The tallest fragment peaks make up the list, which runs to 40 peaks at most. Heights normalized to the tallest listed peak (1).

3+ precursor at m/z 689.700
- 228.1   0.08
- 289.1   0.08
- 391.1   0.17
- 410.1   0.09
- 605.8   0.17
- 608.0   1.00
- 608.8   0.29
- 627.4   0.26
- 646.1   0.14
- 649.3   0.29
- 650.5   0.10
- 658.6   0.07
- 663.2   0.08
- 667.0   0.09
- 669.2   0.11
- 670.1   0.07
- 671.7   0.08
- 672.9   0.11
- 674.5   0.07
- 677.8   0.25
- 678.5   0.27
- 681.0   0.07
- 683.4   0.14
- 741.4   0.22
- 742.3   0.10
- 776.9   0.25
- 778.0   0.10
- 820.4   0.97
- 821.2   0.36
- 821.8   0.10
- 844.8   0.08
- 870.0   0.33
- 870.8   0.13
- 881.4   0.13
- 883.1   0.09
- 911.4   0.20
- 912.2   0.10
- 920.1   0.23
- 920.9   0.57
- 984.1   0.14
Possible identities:
1) LNTVSAIASGTVLGIHEDNR (0.90)
Mods: none | Chemical formula: C87H147N27O31 | Explained intensity: 36% | Backbone bonds with an ion: 8 of 19 | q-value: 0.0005 | Precursor neutral mass: 2066.078 Da | Order taken from the database: L1-N2, I7-A8, G10-D18, N19-R20
Assignments:
- 228.1   0.08 <b2>
- 289.1   0.08 <y2>
- 391.1   0.17 <?>
- 410.1   0.09 <?>
- 605.8   0.17 <y11^2>
- 608.0   1.00 <?>
- 608.8   0.29 <?>
- 627.4   0.26 <?>
- 646.1   0.14 <?>
- 649.3   0.29 <y12^2>
- 650.5   0.10 <?>
- 658.6   0.07 <?>
- 663.2   0.08 <?>
- 667.0   0.09 <?>
- 669.2   0.11 <?>
- 670.1   0.07 <?>
- 671.7   0.08 <?>
- 672.9   0.11 <?>
- 674.5   0.07 <?>
- 677.8   0.25 <?>
- 678.5   0.27 <?>
- 681.0   0.07 <?>
- 683.4   0.14 <?>
- 741.4   0.22 <y14^2>
- 742.3   0.10 <?>
- 776.9   0.25 <y15^2>
- 778.0   0.10 <?>
- 820.4   0.97 <y16^2>
- 821.2   0.36 <?>
- 821.8   0.10 <?>
- 844.8   0.08 <?>
- 870.0   0.33 <y17^2>
- 870.8   0.13 <?>
- 881.4   0.13 <?>
- 883.1   0.09 <?>
- 911.4   0.20 <?>
- 912.2   0.10 <?>
- 920.1   0.23 <?>
- 920.9   0.57 <y18^2>
- 984.1   0.14 <?>

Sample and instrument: Proteolytic enzyme: trypsin. The peptide ions were fragmented by CID. Fragment masses are of low resolution, good to about 0.5 m/z.